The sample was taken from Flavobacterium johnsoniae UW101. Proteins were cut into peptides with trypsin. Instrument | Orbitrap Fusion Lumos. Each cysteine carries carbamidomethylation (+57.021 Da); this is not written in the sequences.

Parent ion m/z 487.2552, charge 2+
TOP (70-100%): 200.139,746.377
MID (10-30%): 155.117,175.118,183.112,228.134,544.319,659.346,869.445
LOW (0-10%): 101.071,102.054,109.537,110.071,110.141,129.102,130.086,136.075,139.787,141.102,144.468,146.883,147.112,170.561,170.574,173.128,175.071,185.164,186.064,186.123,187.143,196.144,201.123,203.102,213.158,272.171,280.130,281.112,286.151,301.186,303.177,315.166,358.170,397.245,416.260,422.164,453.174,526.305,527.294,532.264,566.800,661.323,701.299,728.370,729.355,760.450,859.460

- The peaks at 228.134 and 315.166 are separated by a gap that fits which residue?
  A difference of 87.032 is observed; it matches serine (S), residue mass 87.032.

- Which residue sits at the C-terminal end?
  It is arginine (R).

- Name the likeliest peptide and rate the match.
  NLSDQLQR, almost certain

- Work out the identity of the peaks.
  175.118 y1+ | 303.177 y2+ | 416.260 y3+ | 544.319 y4+ | 659.346 y5+ | 746.377 y6+ | 859.460 y7+ | 228.134 b2+ | 315.166 b3+ | 286.151 y2-NH3+ | 526.305 y4-H2O+ | 527.294 y4-NH3+ | 728.370 y6-H2O+ | 729.355 y6-NH3+ | 200.139 a2+ | 173.128 int. LS-CO | 183.112 int. LS-H2O | 201.123 int. LS | 101.071 imm. Q

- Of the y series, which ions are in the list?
  y1, y2, y3, y4, y5, y6 and y7.

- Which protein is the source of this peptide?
  Putative cysteine ligase BshC (bshC, A5F9Z4), residues 470 to 477.

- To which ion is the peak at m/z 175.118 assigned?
  The identity of the m/z 175.118 peak is y1+: the last residue (R), charge 1+.

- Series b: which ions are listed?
  b2 and b3.